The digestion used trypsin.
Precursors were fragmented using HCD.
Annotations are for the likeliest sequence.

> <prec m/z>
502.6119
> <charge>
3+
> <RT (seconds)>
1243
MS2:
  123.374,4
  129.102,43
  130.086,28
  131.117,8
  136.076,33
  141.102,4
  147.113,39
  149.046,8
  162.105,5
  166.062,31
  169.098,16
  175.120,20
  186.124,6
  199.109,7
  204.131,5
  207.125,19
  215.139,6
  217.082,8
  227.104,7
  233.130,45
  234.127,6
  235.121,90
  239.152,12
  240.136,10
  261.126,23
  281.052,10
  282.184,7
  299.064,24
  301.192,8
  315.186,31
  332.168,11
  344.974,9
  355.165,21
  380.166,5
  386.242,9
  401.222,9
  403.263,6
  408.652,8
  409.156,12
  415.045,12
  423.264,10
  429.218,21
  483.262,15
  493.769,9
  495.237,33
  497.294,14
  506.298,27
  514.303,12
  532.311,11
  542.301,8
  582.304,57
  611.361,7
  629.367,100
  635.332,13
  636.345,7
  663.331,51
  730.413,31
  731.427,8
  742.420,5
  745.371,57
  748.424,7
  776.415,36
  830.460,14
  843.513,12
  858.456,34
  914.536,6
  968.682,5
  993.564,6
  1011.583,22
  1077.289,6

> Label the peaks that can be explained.
129.102 y1-18
130.086 y1-17
136.076 immonium Y
141.102 internal PA-28
147.113 y1
169.098 internal PA
199.109 internal TP
207.125 a2
215.139 internal LT
227.104 internal PE
233.130 internal PY-28
235.121 b2
261.126 internal PY
282.184 internal PAL
315.186 y5^2
332.168 b3
355.165 internal PEQ
386.242 y3-17
403.263 y3
429.218 internal PYPA
483.262 internal PEQK
495.237 b4
497.294 y9-18^2
506.298 y9^2
514.303 y4-18
532.311 y4
542.301 internal PYPAL
611.361 y5-18
629.367 y5
635.332 a6
663.331 b6
730.413 y6
776.415 b7
914.536 y8
993.564 y9-18
1011.583 y9

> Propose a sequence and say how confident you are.
PHPYPALTPEQKK
Confidence in the match: firm
Alternative assignments: -

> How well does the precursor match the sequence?
Calculated m/z 502.6085 implies an error of +6.7 ppm.

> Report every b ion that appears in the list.
b2, b3, b4, b6 and b7.

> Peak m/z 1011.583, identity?
m/z 1011.583: y9, the last 9 residues (PALTPEQKK), charge 1+.

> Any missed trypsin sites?
Yes; the enzyme missed 1, after K12.